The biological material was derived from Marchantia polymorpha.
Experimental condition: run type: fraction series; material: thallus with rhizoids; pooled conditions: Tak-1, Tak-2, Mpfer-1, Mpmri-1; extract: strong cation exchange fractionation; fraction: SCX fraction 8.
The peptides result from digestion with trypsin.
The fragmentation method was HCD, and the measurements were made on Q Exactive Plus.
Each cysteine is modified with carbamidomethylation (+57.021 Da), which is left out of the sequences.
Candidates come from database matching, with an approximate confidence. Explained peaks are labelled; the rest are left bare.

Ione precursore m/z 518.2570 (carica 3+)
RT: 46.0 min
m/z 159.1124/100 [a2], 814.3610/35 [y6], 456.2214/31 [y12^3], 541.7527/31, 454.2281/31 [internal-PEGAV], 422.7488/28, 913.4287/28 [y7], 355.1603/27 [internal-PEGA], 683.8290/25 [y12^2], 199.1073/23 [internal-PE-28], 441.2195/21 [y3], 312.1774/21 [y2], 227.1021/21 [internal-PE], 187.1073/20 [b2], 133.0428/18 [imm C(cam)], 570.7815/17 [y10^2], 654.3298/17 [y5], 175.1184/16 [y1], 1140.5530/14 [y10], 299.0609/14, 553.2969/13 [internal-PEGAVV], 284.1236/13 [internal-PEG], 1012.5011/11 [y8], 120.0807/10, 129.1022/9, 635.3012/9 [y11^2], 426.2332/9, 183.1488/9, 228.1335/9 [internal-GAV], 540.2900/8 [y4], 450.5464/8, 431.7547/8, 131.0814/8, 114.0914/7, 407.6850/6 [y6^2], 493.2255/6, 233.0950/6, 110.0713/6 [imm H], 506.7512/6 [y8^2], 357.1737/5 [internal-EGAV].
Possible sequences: {"SVPEGAVVCNVEHR": "almost certain, 99%"}
Mods: only the fixed ones | Calculated monoisotopic mass: 1551.7464 Da | Bond coverage: 11 of 13 | Precursor neutral mass: 1551.749 Da | Order taken from the database: S1-V2, G5-A6